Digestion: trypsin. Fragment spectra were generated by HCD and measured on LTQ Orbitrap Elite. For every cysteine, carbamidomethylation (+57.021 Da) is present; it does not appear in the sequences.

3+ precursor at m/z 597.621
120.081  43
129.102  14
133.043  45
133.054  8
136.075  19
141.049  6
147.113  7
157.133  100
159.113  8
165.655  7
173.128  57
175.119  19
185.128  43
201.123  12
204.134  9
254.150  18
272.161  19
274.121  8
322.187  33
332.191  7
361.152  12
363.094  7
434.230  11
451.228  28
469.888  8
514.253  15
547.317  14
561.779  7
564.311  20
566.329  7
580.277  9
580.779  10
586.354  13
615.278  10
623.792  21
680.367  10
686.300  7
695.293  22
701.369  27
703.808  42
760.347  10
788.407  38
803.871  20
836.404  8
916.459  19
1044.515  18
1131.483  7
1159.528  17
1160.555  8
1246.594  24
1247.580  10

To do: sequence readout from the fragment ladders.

With m/z 597.621 and charge 3+, the precursor has a neutral mass of 1789.841 Da.

With water plus a proton (19.018) as the starting point, the y ladder from the C-terminus reads:
y1 175.119: +156.101 = R
y2 322.187: +147.068 = F
y3 451.228: +129.041 = E
y4 564.311: +113.083 = L/I
y5 701.369: +137.058 = H
y6 788.407: +87.038 = S
y7 916.459: +128.052 = Q
y8 1044.515: +128.056 = Q
y10 1246.594: +202.079 = a mass that would fit A + M, or T + T
The gap from the last y ion to the whole peptide (MH+) is 544.25, which corresponds to residues left unassigned

b ladder, starting at 1.007 for a proton, read from the N-terminus:
b2 185.128: +184.121 = a mass that would fit A + L/I
b3 272.161: +87.033 = S

Given the precursor mass, the b ion at 272.161 and the y ion at 1246.594 break bonds that are 273.10 apart: a mass that would fit C(+57.02) + L/I, or S + W

The steps fix <gap 184.121>S<gap 273.10><gap 202.079>QQSHLEFR, where a mass stands for residues that they leave open. Any L could be I.

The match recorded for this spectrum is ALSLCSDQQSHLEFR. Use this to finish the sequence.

- AL: calculated 184.121, observed 184.121
- LC[Carbamidomethyl]: calculated 273.115, observed 273.10
- SD: calculated 202.059, observed 202.079
The whole peptide comes to 1789.842 Da, against 1789.841 measured.

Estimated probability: 99%
Marked peaks: 157.133 = a2, 173.128 = internal-LS-CO, 133.043 = immonium C(cam), 185.128 = b2, 120.081 = immonium F, 703.808 = y11²⁺, 788.407 = y6, 322.187 = y2, 451.228 = y3, 701.369 = y5, 1246.594 = y10, 695.293 = y11-NH3²⁺, 623.792 = y10²⁺, 564.311 = y4, 803.871 = y13²⁺, 916.459 = y7, 175.119 = y1, 272.161 = b3, 254.150 = b3-H2O, 1044.515 = y8, 514.253 = y8-NH3²⁺, 361.152 = internal-SLC, 201.123 = internal-LS, 615.278 = y10-NH3²⁺, 580.779 = y9²⁺ M+1, 760.347 = y12²⁺, 580.277 = y9²⁺, 274.121 = internal-LC, 363.094 = internal-CSD